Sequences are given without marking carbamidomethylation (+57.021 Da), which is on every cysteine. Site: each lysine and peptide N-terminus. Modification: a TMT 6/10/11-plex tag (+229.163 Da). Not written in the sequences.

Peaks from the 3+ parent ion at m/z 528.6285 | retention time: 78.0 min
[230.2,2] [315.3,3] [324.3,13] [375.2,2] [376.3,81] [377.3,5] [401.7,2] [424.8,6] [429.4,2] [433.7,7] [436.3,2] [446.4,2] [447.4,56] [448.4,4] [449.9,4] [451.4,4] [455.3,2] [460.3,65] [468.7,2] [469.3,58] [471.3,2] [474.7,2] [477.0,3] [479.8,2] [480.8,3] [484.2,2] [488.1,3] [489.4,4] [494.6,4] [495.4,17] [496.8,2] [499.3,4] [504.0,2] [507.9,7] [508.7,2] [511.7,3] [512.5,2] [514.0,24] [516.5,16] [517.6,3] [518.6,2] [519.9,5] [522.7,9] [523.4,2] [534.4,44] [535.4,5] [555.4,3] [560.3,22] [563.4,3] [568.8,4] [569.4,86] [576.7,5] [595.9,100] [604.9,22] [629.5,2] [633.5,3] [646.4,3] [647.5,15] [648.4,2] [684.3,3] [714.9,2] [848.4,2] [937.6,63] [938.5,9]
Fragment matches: y4²⁺ (324.3), y1 (376.3), y1 iso1 (377.3), y2-H2O (429.4), y2 (447.4), y2 iso1 (448.4), b7-H2O²⁺ or y7²⁺ (460.3), b7²⁺ (469.3), parent-H2O³⁺ (522.7), y3 (534.4), b9-H2O²⁺ (560.3), b3 (563.4), b9²⁺ (569.4), b10-H2O²⁺ (595.9), b10²⁺ (604.9), b4-H2O (646.4), y4 (647.5), y4 iso1 (648.4), b6-H2O (848.4), b7 (937.6), b7 iso1 (938.5)
Top candidate: DAFTDSAISAK
Match confidence: 99%
Other candidates: nothing close
Elemental formula: C64[13C]8H116N14[15N]2O23 | Precursor mass error: +1.8 ppm | Matched intensity: 79% | Bonds covered: 5 of 10 | Protein: Ataxin-2 (ATXN2, Q99700) | Position in protein: 351-361 | Measured neutral mass: 1582.864 Da

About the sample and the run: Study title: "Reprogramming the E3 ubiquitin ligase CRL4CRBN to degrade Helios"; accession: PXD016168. Sample from Homo sapiens. Sample details: run type: fraction series; strain: Jurkat; material: cells; health: T-cell acute lymphoblastic leukemia cell line; time: 4 hours; tmt channels: vehicle (DMSO) x3, ALV1 1 µM, ALV2 1 µM; fraction: 23. The protease used was trypsin. Instrument: Orbitrap Fusion Lumos (fragmentation by CID). Fragment masses are of low resolution, good to about 0.5 m/z.